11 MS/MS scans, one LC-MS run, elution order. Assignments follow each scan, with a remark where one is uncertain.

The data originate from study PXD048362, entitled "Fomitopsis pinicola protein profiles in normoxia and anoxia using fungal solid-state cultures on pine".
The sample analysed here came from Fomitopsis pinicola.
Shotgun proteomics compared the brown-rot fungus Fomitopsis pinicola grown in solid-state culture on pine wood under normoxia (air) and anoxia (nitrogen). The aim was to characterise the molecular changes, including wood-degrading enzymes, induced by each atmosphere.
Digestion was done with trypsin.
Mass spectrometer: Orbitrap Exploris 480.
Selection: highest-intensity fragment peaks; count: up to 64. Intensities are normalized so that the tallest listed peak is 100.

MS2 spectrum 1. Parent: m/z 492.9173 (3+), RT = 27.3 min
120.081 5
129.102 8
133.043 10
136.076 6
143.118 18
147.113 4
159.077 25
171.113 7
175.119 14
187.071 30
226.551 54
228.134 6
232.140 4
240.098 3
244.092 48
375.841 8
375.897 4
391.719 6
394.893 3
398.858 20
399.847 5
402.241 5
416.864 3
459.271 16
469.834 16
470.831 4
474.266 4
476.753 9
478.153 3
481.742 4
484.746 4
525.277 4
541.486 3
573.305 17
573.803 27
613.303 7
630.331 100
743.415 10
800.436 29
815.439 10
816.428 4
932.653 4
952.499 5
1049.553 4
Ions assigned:
y1 175.12
y4 474.27
y9 815.44
y10 952.50
y10(2+) 476.75
y11 1049.55
y11(2+) 525.28
y12(2+) 573.80
b2 171.11
a2 143.12
imm(C(cam)) 133.04
Ranked matches:
1. LGC[Carbamidomethyl]PPHGGGGIGLER (very high)
Share of listed intensity explained: 19%; Bonds covered: 7 of 14; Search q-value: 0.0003

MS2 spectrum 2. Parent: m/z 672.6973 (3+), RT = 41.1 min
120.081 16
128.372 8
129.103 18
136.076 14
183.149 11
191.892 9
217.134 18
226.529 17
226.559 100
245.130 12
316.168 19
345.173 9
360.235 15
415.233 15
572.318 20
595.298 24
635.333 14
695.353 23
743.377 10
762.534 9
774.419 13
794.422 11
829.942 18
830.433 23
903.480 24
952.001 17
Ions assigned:
y3 360.24
y5 572.32
y7 774.42
y13(2+) 695.35
y15(2+) 794.42
y16(2+) 829.94
y17(2+) 903.48
y18(2+) 952.00
y1-H2O 129.10
a2 183.15
int. PFA 316.17
int. PFAV 415.23
imm(F) 120.08
Ranked matches:
1. IPFAVVGSDKEVTTPDGRK (high)
Share of listed intensity explained: 45%; Bonds covered: 8 of 18; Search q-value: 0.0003

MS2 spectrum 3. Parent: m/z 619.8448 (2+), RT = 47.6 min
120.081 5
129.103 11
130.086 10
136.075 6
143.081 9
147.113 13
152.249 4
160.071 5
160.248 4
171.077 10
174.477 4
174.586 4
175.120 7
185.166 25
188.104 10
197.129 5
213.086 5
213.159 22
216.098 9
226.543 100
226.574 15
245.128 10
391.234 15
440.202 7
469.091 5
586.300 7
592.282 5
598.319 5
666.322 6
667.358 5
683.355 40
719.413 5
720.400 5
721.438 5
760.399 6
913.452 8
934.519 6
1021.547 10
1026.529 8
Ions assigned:
y1 147.11
y5 586.30
y6 683.36
y8 913.45
y9 1026.53
b2 213.16
y1-H2O 129.10
y1-NH3 130.09
y6-NH3 666.32
a2 185.17
Ranked matches:
1. VLLTEPPMNPK (very high)
Share of listed intensity explained: 34%; Bonds covered: 5 of 10; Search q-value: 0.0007

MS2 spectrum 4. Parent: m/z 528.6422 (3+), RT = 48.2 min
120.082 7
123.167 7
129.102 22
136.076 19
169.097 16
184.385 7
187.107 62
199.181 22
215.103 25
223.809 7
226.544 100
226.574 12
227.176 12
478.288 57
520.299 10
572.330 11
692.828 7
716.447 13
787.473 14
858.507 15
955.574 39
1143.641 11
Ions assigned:
y6 716.45
y7 787.47
y8 858.51
y9 955.57
y9(2+) 478.29
y11 1143.64
y11(2+) 572.33
b2 215.10
y1-H2O 129.10
y10-NH3(2+) 520.30
a2 187.11
int. PA 169.10
int. IL-CO 199.18
int. IL 227.18
Ranked matches:
1. DVILSTPAASNVIRK (high)
Share of listed intensity explained: 66%; Bonds covered: 6 of 14; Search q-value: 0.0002

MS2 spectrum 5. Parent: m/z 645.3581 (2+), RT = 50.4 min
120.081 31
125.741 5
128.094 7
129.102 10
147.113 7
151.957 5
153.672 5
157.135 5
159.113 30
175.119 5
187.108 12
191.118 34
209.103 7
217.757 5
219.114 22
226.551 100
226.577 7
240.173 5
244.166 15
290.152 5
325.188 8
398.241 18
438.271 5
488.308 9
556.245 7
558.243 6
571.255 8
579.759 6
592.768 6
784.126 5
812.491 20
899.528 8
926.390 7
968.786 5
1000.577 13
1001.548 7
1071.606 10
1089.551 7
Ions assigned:
y1 147.11
y4 488.31
y7 812.49
y8 899.53
y9 1000.58
y10 1071.61
b2 219.11
b3 290.15
y1-H2O 129.10
y7-NH3(2+) 398.24
a2 191.12
int. PQV 325.19
int. PQVL 438.27
imm(F) 120.08
Ranked matches:
1. AFATSPQVLVEK (very high)
Share of listed intensity explained: 42%; Bonds covered: 6 of 11; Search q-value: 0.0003

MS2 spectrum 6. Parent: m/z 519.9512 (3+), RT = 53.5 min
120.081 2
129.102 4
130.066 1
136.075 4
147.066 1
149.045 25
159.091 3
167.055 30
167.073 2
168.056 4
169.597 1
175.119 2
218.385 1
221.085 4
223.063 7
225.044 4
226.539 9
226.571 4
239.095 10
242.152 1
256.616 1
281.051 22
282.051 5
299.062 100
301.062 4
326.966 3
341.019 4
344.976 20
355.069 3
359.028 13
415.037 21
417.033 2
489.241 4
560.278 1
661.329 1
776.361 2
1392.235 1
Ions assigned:
y1 175.12
y4 489.24
y5 560.28
y6 661.33
imm(W) 159.09
Ranked matches:
1. IKLQIWDTAGQER (moderate)
2. IKLQLWDTAGQER (very low)

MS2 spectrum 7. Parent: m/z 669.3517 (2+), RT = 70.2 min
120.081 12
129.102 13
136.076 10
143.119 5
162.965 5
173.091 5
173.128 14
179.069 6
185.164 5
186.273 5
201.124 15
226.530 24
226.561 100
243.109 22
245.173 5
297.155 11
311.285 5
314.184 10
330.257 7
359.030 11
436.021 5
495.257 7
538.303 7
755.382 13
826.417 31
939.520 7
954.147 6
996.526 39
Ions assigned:
y6 755.38
y7 826.42
y9 996.53
b3 243.11
b6-NH3 495.26
imm(F) 120.08
Ranked matches:
1. AGNVGIATAFFNR (high)
Share of listed intensity explained: 30%; Bonds covered: 4 of 12; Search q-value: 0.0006

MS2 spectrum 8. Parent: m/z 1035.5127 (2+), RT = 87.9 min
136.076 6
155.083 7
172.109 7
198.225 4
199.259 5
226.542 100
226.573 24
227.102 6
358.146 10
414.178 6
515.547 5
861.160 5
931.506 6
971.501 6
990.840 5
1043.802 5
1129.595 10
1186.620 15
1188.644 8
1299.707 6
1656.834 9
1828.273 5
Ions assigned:
y11 931.51
y13 1129.60
y14 1186.62
y15 1299.71
y18 1656.83
b5 414.18
Ranked matches:
1. GAPGMPEMLGPTGALMGAGLGGK (high)
Share of listed intensity explained: 20%; Bonds covered: 5 of 22; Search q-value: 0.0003

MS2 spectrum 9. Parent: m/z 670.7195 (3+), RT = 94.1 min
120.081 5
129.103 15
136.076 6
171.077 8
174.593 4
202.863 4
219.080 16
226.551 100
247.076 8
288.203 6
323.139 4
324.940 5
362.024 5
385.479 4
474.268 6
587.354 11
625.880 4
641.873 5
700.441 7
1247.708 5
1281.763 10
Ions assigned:
y2 288.20
y4 474.27
y5 587.35
y6 700.44
y12 1281.76
b2 247.08
a2 219.08
Ranked matches:
1. DMAGLLKPQAATLLIGEIR (high)
Share of listed intensity explained: 27%; Bonds covered: 6 of 18; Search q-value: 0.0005

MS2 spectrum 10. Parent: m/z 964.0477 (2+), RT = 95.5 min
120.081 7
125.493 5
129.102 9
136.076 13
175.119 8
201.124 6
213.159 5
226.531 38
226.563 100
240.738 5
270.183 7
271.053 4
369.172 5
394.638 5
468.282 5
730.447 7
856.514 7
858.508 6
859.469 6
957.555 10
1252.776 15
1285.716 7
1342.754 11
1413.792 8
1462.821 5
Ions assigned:
y1 175.12
y7 856.51
y8 957.56
y12 1285.72
y13 1342.75
y14 1413.79
b2 213.16
b3 270.18
Ranked matches:
1. VLGMIAGGTGITPMLQVIR (high)
Share of listed intensity explained: 21%; Bonds covered: 8 of 18; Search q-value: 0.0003

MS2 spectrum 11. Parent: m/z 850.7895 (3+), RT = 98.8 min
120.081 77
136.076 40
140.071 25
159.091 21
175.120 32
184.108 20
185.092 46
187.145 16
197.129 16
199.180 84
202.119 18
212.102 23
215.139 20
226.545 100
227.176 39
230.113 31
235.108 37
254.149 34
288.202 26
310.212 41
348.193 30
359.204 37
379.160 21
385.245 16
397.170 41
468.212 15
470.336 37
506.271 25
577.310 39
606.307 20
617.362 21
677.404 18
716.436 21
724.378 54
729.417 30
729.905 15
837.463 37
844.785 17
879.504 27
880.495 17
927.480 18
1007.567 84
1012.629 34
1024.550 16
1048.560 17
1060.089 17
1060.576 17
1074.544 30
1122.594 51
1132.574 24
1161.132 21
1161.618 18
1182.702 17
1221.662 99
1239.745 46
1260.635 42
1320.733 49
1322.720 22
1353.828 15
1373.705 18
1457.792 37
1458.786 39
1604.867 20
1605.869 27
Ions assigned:
y1 175.12
y3 359.20
y4 506.27
y5 577.31
y6 724.38
y7 837.46
y9 1007.57
y10 1122.59
y11 1221.66
y12 1320.73
y13 1457.79
y14 1604.87
b2 230.11
b2-H2O 212.10
b9-H2O 927.48
b10-H2O 1074.54
b11-H2O(2+) 606.31
a2 202.12
parent-NH3(3+) 844.79
imm(F) 120.08
y13 13C 1458.79
y14 13C 1605.87
Ranked matches:
1. QTTTADLTLFHVVDGLLFAFPSR picked at isotope +1 (high)
Share of listed intensity explained: 42%; Bonds covered: 13 of 22